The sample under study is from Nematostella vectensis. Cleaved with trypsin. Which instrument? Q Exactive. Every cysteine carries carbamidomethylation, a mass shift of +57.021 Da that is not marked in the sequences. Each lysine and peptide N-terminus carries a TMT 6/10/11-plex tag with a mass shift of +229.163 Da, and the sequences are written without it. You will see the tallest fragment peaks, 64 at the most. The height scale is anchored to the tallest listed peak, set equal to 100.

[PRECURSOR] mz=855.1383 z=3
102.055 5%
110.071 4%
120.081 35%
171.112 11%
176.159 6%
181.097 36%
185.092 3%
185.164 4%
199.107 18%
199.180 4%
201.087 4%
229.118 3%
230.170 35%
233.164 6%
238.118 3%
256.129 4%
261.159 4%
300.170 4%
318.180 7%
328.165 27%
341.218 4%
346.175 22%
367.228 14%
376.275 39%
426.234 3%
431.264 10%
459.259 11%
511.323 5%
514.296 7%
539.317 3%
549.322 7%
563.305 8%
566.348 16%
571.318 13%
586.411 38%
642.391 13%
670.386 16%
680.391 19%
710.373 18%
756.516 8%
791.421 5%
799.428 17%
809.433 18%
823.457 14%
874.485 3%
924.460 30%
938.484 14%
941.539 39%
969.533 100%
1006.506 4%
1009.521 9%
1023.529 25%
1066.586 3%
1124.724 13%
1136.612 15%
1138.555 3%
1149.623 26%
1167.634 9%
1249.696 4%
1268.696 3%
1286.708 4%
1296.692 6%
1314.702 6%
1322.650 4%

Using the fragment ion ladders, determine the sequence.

Converting the precursor at m/z 855.1383 (3+) to neutral mass gives 2562.393 Da.

In the y series, reading runs from the C-terminus and begins at water plus a proton (19.018):
y1 376.275: +357.257 = K(+229.16)
y2 566.348: +190.073 = W(+3.99)
y3 680.391: +114.043 = N
y4 809.433: +129.042 = E
y5 924.460: +115.027 = D
y6 1023.529: +99.069 = V
y7 1136.612: +113.083 = L/I
y8 1249.696: +113.084 = L/I
Between the last y ion and the whole peptide (MH+): 1313.70 = residues left unassigned

For the b series, read from the N-terminus and start from a proton (1.007):
b1 367.228: +366.221 = H with the terminal +229.16
b2 514.296: +147.068 = F
b3 571.318: +57.022 = G
b4 670.386: +99.068 = V
b5 799.428: +129.042 = E
b7 969.533: +170.105 = a gap consistent with A + V, or G + L/I
b8 1066.586: +97.053 = P
b9 1167.634: +101.048 = T
b10 1314.702: +147.068 = F

These singly charged ions give only part of the sequence: HFGVE{170.105}PTFLLVDENW(+3.99)K. Mass does not tell L from I, so L stands for either.

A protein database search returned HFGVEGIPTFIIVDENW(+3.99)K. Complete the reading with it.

170.105: GI, 170.106 by calculation
The peptide's calculated mass is 2562.389 Da.

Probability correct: 90%
Annotated peaks: y1 376.275 | y2 566.348 | y3 680.391 | y4 809.433 | y5 924.460 | y6 1023.529 | y7 1136.612 | y8 1249.696 | b1 367.228 | b2 514.296 | b3 571.318 | b4 670.386 | b5 799.428 | b7 969.533 | b8 1066.586 | b9 1167.634 | b10 1314.702 | y2-17 549.322 | y4-18 791.421 | y6-17 1006.506 | b9-18 1149.623 | b10-18 1296.692 | a4 642.391 | a7 941.539 | a10 1286.708 | GI internal 171.112 | PT-18 internal 181.097 | PT internal 199.107 | VE internal 229.118 | FI-28 internal 233.164 | FI internal 261.159 | PTF-18 internal 328.165 | PTF internal 346.175 | IPTF internal 459.259 | imm. E 102.055 | imm. H 110.071 | imm. F 120.081 | intact tag 230.170